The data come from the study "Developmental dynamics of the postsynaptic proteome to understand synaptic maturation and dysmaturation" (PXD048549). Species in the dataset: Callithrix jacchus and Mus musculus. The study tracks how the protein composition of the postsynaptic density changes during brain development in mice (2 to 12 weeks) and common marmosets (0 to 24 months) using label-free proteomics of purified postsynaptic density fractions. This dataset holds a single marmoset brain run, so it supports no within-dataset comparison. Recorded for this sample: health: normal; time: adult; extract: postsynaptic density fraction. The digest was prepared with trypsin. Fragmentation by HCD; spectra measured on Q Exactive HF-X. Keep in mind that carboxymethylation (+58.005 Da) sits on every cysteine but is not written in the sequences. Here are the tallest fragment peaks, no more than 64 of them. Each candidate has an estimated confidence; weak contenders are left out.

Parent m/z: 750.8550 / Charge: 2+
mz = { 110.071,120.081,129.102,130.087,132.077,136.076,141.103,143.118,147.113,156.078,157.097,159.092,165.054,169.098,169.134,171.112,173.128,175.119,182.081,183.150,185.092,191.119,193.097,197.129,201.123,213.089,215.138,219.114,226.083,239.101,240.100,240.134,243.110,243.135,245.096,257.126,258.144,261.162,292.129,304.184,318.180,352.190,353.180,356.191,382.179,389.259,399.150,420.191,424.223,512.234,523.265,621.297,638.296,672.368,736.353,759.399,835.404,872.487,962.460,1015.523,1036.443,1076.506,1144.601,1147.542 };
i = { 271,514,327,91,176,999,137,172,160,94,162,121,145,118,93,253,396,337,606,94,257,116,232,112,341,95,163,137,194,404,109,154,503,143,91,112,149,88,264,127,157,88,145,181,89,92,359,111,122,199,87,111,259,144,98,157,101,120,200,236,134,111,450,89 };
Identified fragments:
| m/z | ion |
|---|---|
| 136.076 | imm(Y) |
| 182.081 | y1 |
| 120.081 | imm(F) |
| 239.101 | y2 |
| 399.150 | int. PDAD |
| 638.296 | b5 |
| 512.234 | int. PDADI |
| 219.114 | b2 |
| 1036.443 | b9 |
| 191.119 | a2 |
| 420.191 | int. YQQ |
| 382.179 | b3 |
| 352.190 | y3 |
Matches:
  AFYQQPDADIIGY, 99%
Elemental formula: C70H97N15O22
Theoretical neutral mass: 1499.6933 Da
Error: +1.5 ppm
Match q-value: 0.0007
Protein match: Clathrin light chain (CLTB, F7ID71)
Location: 160-172
Measured neutral mass: 1499.695 Da